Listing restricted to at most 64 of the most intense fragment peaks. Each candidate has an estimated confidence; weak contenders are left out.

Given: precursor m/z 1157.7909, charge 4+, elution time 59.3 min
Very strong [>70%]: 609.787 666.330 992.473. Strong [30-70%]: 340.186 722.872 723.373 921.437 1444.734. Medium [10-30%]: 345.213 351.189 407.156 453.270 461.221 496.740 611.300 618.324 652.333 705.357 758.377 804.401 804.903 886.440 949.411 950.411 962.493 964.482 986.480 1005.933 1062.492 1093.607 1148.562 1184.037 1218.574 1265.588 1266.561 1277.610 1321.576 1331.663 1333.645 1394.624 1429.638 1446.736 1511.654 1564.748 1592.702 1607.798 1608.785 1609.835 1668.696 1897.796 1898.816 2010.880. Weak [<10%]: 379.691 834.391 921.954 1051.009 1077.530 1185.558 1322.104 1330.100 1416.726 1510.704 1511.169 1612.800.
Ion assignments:
int PEL: 340.186
y3: 345.213
b2: 351.189
b5++: 379.691
int YNE: 407.156
int PELL: 453.270
b6++: 461.221
b7++: 496.740
b9++: 609.787
b4: 611.300
y5: 618.324
b10++: 666.330
y6: 705.357
b11++: 722.872
b11++ isotope: 723.373
b5: 758.377
b12++: 804.401
b12++ isotope: 804.903
y7: 834.391
b6: 921.437
y16++: 949.411
y8: 962.493
a7: 964.482
b7: 992.473
y17++: 1005.933
y18++: 1062.492
y9: 1077.530
y10: 1148.562
y20++: 1184.037
b9: 1218.574
y11: 1277.610
b10: 1331.663
y24++: 1429.638
b11: 1444.734
y25++: 1511.169
y26++: 1592.702
b12: 1607.798
y14: 1668.696
y16: 1897.796
y17: 2010.880
Peptide call: (cam)-RHPYFYAPELLYYAEQYNEILTQC(cam)C(cam)AEADKESC(cam)LTPK (65%); alternatively RH(cam)PYFYAPELLYYAEQYNEILTQC(cam)C(cam)AEADKESC(cam)LTPK (10%)
Neutral mass: 4627.134 Da

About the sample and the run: Recorded for this sample: material: lung. Protein digestion was performed with trypsin. Fragmentation type: HCD.